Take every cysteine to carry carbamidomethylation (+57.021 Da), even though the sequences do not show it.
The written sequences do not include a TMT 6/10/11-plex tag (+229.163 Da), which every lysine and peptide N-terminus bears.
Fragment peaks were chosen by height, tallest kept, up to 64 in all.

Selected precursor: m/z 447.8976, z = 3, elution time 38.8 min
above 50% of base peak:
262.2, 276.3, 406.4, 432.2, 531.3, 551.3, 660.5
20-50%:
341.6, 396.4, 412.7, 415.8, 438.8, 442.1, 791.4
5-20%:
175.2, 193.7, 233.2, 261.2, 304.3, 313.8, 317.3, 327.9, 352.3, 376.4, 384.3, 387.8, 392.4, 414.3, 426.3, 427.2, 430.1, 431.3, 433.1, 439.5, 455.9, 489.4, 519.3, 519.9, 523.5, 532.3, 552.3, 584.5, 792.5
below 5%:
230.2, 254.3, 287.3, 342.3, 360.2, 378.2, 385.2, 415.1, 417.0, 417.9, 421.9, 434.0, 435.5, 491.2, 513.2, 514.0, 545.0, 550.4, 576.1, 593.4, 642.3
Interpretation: SPHMEVQER, confident
Formula: C53[13C]4H93N16[15N]O18S | Theoretical neutral mass: 1340.6710 Da | Precursor mass error: -0.0 ppm | Cleavages seen: 8 of 8 | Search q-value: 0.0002 | From protein: AP-3 complex subunit delta (PAPYR_1973, A0ABQ9YMM5) | Protein positions: 730-738 | Measured neutral mass: 1340.671 Da | Order taken from the database: none
What each peak is:
175.2 y1
276.3 b3 2+
304.3 y2
317.3 b1
341.6 b4 2+
396.4 y6 2+
406.4 b5 2+
414.3 b2
415.1 b2 isotope
432.2 y3
433.1 y3 isotope
442.1 precursor-H2O 3+
455.9 b6 2+ or y7-H2O 2+
519.9 b7 2+
531.3 y4
532.3 y4 isotope
551.3 b3
552.3 b3 isotope
584.5 b8 2+
660.5 y5
791.4 y6
792.5 y6 isotope

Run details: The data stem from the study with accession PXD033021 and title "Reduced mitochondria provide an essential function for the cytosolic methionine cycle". The sample under study is from Paratrimastix pyriformis. Sample conditions: material: cells; tmt channels: differential centrifugation subcellular fractions (LOPIT). The digesting enzyme was trypsin. Data were collected with CID fragmentation on Orbitrap Fusion. The fragment scans are low resolution (about ±0.5 m/z).